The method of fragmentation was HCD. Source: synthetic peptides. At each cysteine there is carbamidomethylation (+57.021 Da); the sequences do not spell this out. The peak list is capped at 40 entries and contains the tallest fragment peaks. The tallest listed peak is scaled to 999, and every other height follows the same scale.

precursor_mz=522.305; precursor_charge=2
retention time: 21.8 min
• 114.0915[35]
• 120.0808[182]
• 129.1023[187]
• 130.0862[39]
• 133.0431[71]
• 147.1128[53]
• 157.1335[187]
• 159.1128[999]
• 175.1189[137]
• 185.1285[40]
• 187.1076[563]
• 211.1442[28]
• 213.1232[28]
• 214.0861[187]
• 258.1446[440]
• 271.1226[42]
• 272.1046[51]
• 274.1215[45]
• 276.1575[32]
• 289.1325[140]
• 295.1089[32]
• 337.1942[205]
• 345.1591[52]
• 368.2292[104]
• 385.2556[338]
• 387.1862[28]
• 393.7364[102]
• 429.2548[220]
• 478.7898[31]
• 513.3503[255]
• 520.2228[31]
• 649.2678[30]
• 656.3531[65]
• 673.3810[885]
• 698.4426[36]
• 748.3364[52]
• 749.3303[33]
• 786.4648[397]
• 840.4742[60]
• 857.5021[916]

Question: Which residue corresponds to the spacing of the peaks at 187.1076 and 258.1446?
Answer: The interval measures 71.0370 and matches alanine (A), residue mass 71.0371.

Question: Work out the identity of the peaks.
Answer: 175.1189 (y(1) +R); 385.2556 (y(3) +PL); 513.3503 (y(4) +K); 673.3810 (y(5) +C); 337.1942 (y(5) 2+); 786.4648 (y(6) +I); 393.7364 (y(6) 2+); 857.5021 (y(7) +A); 429.2548 (y(7) 2+); 478.7898 (y(8) 2+ +V); 187.1076 (b(2) +SV); 258.1446 (b(3) +A); 368.2292 (y(3)-NH3); 656.3531 (y(5)-NH3); 840.4742 (y(7)-NH3); 159.1128 (a(2)); 157.1335 (internal-AI-CO); 185.1285 (internal-AI); 211.1442 (internal-PL); 274.1215 (internal-IC); 289.1325 (internal-CK); 345.1591 (internal-AIC); 133.0431 (imm. C(cam))

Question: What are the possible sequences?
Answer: SVAICKPLR [99%]

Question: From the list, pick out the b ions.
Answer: b2 and b3.

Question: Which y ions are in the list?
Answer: y1, y3, y4, y5, y6, y7 and y8.

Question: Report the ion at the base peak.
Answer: m/z 159.1128, ion a(2), the first 2 residues (SV), charge 1+, minus CO.

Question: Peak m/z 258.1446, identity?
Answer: The signal at m/z 258.1446 corresponds to b(3), namely the first 3 residues (SVA), charge 1+.